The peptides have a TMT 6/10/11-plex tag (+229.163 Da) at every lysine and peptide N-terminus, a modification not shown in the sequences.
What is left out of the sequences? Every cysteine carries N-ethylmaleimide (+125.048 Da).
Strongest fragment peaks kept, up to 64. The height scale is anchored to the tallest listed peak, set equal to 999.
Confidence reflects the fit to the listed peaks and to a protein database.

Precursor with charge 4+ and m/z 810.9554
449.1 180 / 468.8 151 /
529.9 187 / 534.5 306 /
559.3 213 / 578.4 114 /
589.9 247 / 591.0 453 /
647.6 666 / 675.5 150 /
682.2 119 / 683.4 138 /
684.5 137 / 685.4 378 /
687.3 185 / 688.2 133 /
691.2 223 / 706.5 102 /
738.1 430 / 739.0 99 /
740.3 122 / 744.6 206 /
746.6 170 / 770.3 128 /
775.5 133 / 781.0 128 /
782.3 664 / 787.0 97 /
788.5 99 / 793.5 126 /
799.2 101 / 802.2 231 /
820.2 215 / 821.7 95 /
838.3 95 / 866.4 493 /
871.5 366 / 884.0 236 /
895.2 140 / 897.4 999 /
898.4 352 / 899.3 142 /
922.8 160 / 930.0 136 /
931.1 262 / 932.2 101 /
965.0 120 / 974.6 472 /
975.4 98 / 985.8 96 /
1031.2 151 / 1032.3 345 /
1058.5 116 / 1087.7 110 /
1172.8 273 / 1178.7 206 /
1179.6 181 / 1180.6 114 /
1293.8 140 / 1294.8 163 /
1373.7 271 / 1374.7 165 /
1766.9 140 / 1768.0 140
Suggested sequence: IINLGPVMLISEEQPAQPALPIQPEGTR
Conf.: good
Other candidates: none close
Mods: only the fixed ones
Intensity explained: 54%
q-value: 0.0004
Protein: Type 2 phosphatidylinositol 4,5-bisphosphate 4-phosphatase (Pip4p2, Q9CZX7)
Peak identities: y5 at 559.3, y6 at 687.3, y8 at 897.4, y11 at 1178.7, y11²⁺ at 589.9, y14²⁺ at 738.1, y15²⁺ at 802.2, y16²⁺ at 866.4, y17²⁺ at 931.1, y18²⁺ at 974.6, y19²⁺ at 1031.2, y20²⁺ at 1087.7, b4 at 683.4, b5 at 740.3, b8²⁺ at 534.5, b9²⁺ at 591.0, b10 at 1293.8, b10²⁺ at 647.6, b14 at 1766.9, b14²⁺ at 884.0, b17²⁺ at 1032.3, b20²⁺ at 1172.8, y8 13C at 898.4, y11 13C at 1179.6, b14 13C at 1768.0

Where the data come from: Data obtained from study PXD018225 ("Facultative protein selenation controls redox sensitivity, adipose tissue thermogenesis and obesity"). Origin (species): Mus musculus. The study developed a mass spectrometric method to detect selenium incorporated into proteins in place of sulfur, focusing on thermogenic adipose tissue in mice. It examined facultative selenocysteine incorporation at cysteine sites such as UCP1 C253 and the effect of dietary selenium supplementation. The peptides result from digestion with trypsin. Instrument = LTQ Orbitrap Velos; fragmentation = CID. Fragment tolerance: 0.5 m/z.